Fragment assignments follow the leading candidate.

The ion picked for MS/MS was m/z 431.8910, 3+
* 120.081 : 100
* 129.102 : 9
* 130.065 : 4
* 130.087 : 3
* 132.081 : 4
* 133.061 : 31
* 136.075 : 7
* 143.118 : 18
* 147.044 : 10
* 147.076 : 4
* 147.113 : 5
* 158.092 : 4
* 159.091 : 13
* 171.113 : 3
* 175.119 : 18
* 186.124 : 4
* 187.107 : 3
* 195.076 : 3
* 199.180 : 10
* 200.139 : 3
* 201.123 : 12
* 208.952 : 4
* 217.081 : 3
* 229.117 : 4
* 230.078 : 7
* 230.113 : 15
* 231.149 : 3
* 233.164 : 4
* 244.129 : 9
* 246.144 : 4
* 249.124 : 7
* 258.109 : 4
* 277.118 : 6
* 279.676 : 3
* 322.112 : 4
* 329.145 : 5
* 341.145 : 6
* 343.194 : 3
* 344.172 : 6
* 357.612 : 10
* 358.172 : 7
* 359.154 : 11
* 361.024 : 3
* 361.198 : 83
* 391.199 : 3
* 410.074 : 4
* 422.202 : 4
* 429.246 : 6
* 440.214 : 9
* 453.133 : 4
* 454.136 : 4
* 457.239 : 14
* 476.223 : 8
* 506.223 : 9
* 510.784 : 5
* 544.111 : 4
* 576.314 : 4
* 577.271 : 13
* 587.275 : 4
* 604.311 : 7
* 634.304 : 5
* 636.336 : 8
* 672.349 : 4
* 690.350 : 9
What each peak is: y1 (175.12), y2 (361.20), y3 (476.22), y4 (577.27), y5 (690.35), b2 (244.13), b3 (358.17), b4 (457.24), b5 (604.31), y1-NH3 (158.09), y2-NH3 (344.17), y5-H2O (672.35), b3-NH3 (341.15), b4-NH3 (440.21), b5-NH3 (587.28), a4 (429.25), a5 (576.31), internal TD (217.08), internal DN (230.08), internal DNV (329.15), F immonium (120.08), W immonium (159.09)
Interpretation: KDNVFLTDWR
How sure: very strong
Precursor mass error: -0.1 ppm | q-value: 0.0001 | Organism: Mus musculus | Termini: one end was not made by the enzyme | Residues the ladder does not order: K1-D2

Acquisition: Organism of origin: Mus musculus. Sample details: material: kidney mitochondrial membranes; genotype: Ndufs4 knockout (-/-); health: Leigh syndrome model; time: age 4-5 weeks. Proteolysis was carried out with trypsin. Fragmentation: HCD; instrument: Q Exactive HF.